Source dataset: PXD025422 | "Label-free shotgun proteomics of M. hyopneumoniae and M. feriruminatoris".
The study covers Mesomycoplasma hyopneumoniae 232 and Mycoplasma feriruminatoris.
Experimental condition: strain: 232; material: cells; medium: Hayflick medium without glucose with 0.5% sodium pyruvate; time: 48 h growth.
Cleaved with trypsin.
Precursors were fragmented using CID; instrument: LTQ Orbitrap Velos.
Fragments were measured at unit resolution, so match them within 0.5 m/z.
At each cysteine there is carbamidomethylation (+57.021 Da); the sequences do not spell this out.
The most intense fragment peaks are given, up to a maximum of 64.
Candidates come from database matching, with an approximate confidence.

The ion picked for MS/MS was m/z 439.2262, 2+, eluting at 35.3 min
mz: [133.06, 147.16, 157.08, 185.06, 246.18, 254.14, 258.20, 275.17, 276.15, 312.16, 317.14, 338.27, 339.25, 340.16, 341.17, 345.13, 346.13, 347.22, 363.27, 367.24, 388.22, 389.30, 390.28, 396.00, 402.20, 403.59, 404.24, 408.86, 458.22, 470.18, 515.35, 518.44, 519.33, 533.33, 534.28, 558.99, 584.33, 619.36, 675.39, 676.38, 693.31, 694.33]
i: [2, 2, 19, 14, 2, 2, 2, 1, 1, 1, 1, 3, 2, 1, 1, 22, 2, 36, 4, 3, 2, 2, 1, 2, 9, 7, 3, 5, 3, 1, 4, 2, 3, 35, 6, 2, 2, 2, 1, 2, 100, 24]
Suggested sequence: ALCIGSEK, probability 99%
Chemical formula: C36H64N10O13S; Precursor mass error: +0.4 ppm; Explained intensity: 83%; Cleavages seen: 5 of 7; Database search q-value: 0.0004; Precursor neutral mass: 876.438 Da; Peptide ends: one end was not made by the enzyme; Residues whose order the peaks leave open: A1-L2, S6-E7
Fragment assignments:
693.31  y6
347.22  y6(2+)
533.33  y5
694.33  y6+i
345.13  b3
157.08  a2
185.06  b2
402.20  y4-18
534.28  y5+i
363.27  y3
338.27  y6-18(2+)
458.22  b4
676.38  y6-17
147.16  y1